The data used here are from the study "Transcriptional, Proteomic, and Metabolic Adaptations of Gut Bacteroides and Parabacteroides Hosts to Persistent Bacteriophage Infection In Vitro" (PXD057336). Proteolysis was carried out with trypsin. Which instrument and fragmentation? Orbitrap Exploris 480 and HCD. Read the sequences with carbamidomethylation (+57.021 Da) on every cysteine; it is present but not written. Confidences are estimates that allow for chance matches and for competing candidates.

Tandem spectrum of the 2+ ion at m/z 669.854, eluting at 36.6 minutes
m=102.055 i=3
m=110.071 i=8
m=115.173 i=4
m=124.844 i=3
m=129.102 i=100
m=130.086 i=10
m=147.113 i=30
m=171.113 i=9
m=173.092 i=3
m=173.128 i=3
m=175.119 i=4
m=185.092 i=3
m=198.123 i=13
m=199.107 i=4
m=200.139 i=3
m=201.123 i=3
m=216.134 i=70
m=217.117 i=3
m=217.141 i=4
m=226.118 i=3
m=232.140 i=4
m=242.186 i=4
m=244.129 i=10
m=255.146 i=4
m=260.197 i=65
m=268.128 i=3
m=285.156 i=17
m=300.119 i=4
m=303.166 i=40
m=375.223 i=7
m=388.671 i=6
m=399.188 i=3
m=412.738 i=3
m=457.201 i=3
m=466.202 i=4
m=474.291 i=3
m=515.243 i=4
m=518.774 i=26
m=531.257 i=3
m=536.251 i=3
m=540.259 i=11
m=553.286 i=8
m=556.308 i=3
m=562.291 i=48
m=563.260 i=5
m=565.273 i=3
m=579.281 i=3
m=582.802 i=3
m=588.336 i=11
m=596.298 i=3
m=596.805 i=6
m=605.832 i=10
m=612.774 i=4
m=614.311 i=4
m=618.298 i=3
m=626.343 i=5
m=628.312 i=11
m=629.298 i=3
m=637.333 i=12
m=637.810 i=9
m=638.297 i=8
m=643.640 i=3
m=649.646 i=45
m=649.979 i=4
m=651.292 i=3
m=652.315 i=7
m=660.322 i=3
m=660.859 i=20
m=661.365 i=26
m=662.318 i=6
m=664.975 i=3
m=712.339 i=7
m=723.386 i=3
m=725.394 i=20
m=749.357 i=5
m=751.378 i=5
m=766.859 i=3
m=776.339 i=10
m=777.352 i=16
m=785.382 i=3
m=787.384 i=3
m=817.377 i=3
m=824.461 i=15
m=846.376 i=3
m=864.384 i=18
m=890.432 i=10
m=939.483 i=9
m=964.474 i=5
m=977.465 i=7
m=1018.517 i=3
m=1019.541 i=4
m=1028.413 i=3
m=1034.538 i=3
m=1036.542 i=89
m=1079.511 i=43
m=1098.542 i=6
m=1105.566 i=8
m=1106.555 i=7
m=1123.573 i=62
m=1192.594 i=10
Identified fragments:
147.113  y1 +K
260.197  y2 +I
375.223  y3 +D
474.291  y4 +V
588.336  y5 +N
725.394  y6 +H
824.461  y7 +V
412.738  y7++
939.483  y8 +D
1036.542  y9 +P
518.774  y9++
1123.573  y10 +S
562.291  y10++
626.343  y11++ +K
216.134  b2 +SK
303.166  b3 +S
515.243  b5 +PD
614.311  b6 +V
751.378  b7 +H
1079.511  b10 +NVD
540.259  b10++
1192.594  b11 +I
596.805  b11++
129.102  y1-H2O
130.086  y1-NH3
242.186  y2-H2O
1105.566  y10-H2O
1106.555  y10-NH3
553.286  y10-H2O++
198.123  b2-H2O
199.107  b2-NH3
285.156  b3-H2O
596.298  b6-H2O
531.257  b10-H2O++
185.092  int SP
300.119  int SPD
399.188  int SPDV
466.202  int DVHN
563.260  int PDVHN
110.071  imm. H
Assignment: SKSPDVHNVDIK (secure, 99%)
PTMs: none | Elemental formula: C57H95N17O20 | Calculated mass: 1337.6939 Da | Matched intensity: 67% | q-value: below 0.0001 | Residues the ladder does not order: none